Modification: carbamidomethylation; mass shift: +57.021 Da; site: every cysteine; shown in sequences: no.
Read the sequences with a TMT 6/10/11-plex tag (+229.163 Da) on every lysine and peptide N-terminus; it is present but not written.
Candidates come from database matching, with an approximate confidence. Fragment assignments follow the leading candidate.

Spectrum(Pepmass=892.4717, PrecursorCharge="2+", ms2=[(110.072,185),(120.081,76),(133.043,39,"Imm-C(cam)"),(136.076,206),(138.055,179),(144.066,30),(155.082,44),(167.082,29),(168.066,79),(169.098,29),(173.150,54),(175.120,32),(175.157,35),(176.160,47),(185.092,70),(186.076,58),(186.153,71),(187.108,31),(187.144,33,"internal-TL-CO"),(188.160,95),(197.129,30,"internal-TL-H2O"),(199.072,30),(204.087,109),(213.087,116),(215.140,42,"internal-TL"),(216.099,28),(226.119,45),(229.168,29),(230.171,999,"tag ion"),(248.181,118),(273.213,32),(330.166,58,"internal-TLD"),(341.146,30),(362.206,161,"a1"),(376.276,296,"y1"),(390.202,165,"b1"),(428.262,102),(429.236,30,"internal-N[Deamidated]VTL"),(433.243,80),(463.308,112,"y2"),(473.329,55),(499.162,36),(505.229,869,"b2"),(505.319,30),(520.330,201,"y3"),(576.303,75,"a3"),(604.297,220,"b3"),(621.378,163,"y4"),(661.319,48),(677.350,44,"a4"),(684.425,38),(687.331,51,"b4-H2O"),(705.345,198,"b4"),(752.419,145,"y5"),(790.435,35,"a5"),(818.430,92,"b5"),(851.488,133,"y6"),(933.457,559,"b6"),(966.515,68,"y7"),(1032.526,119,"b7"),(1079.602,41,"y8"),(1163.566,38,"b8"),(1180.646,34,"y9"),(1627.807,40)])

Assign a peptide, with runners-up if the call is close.
CN[Deamidated]VTLDVMTGSK (0.99)

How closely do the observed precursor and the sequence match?
The theoretical value, m/z 892.4704, yields a relative error of +1.5 ppm.

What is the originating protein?
Endothelial cell-selective adhesion molecule (Esam, Q925F2), residues 238 to 249.

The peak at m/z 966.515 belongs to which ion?
The peak at m/z 966.515 is the ion y7, which here means the last 7 residues (DVMTGSK), charge 1+.